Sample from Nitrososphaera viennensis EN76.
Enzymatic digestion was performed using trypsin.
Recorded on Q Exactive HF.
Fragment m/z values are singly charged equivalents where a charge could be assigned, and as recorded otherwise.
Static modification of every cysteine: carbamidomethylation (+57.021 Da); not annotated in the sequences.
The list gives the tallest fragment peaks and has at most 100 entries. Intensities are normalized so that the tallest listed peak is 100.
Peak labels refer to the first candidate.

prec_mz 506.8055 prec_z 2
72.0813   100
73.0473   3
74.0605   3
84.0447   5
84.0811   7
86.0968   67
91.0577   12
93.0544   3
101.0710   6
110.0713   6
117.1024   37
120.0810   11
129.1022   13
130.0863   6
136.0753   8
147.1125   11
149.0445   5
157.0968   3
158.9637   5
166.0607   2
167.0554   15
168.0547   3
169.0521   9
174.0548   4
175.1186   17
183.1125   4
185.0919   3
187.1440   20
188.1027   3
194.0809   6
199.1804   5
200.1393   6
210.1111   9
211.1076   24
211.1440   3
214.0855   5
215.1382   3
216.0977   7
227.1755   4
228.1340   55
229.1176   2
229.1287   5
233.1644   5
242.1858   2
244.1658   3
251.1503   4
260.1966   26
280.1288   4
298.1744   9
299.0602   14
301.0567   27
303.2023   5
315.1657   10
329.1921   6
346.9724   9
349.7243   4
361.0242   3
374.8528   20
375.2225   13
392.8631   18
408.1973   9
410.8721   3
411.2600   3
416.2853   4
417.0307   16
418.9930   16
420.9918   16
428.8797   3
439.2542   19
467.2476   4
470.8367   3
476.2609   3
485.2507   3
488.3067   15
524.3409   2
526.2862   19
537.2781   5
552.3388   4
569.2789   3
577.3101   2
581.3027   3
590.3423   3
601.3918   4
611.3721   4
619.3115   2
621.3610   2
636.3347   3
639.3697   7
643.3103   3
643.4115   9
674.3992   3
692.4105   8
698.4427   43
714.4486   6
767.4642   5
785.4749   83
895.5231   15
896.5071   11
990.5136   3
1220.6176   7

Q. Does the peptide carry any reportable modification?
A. No, none.

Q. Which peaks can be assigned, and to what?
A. 147.11: y1; 260.20: y2; 375.22: y3; 488.31: y4; 601.39: y5; 698.44: y6; 349.72: y6++; 785.47: y7; 228.13: b2; 315.17: b3; 129.10: y1-H2O; 130.09: y1-NH3; 242.19: y2-H2O; 767.46: y7-H2O; 895.52: y8-H2O; 896.51: y8-NH3; 211.11: b2-NH3; 621.36: b6-NH3; 200.14: a2; 157.10: int SP-CO; 185.09: int SP; 188.10: int QS-CO; 199.18: int LL-CO; 211.14: int PL; 216.10: int QS; 227.18: int LL; 229.12: int LD; 298.17: int SPL; 411.26: int SPLL; 439.25: int PLLD; 552.34: int PLLDL; 72.08: imm. V; 84.04: imm. Q-NH3; 84.08: imm. K-NH3; 86.10: imm. L/I; 101.07: imm. Q

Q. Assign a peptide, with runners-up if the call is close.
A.
1. VQSPLLDLK, probability 0.99

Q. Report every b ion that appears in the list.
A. b2 and b3.

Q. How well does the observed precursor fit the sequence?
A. Calculation gives m/z 506.8055, hence an error of 0.0 ppm.